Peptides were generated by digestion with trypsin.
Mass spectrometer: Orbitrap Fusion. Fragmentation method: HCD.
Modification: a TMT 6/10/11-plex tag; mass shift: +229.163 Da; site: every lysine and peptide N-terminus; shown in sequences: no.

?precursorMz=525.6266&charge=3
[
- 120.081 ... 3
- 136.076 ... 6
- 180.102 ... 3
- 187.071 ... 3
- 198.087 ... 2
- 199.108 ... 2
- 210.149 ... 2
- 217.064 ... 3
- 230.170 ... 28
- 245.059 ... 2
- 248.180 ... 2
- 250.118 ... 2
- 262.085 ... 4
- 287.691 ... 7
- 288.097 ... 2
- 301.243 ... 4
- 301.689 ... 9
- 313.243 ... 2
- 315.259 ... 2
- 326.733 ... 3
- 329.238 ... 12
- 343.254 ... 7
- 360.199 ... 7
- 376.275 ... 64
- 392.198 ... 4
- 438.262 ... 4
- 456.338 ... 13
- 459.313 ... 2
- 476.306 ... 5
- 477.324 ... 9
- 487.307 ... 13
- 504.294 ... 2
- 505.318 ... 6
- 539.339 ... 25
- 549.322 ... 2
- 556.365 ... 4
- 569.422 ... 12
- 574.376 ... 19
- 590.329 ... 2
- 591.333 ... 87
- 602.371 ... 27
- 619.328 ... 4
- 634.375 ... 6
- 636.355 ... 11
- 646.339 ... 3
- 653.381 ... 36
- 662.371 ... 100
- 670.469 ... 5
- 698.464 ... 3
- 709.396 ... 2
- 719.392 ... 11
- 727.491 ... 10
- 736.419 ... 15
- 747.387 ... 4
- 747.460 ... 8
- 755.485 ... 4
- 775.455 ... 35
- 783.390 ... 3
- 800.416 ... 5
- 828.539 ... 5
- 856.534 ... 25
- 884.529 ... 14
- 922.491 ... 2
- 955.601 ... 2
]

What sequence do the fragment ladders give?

The precursor appears at m/z 525.6266 with charge 3+; its neutral mass is 1573.858 Da.

Reading from the C-terminal end, the y series starts at water plus a proton (19.018):
y1 376.275: +357.257 = K(+229.16)
y2 539.339: +163.064 = Y
y3 653.381: +114.042 = N
y4 800.416: +147.035 = M(+15.99)
MH+ - last y ion: 774.45 = a gap of unknown composition

b series | from N-terminus | start H+ (1.007):
b1 329.238: +328.231 = V with the terminal +229.16
b2 476.306: +147.068 = F
b3 591.333: +115.027 = D
b4 662.371: +71.038 = A
b5 775.455: +113.084 = L/I
b6 922.491: +147.036 = M(+15.99)
(MH+ - H2O) less the final b ion: 634.36 = a gap of unknown composition

Answer: the peptide is VFDAIM[+15.9949]NYK, with calculated mass 1573.858 Da. The ladders do not distinguish L from I.

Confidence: 99%
Assigned peaks: 120.081 -> F immonium, 136.076 -> Y immonium, 187.071 -> int. DA, 230.170 -> intact tag, 262.085 -> int. M[+15.9949]N, 301.243 -> a1, 329.238 -> b1, 376.275 -> y1, 392.198 -> y4-NH3 2+, 476.306 -> b2, 504.294 -> precursor-CH4SO 3+, 539.339 -> y2, 591.333 -> b3, 634.375 -> a4, 636.355 -> y3-NH3, 653.381 -> y3, 662.371 -> b4, 736.419 -> y4-CH4SO, 747.460 -> a5, 775.455 -> b5, 783.390 -> y4-NH3, 800.416 -> y4, 922.491 -> b6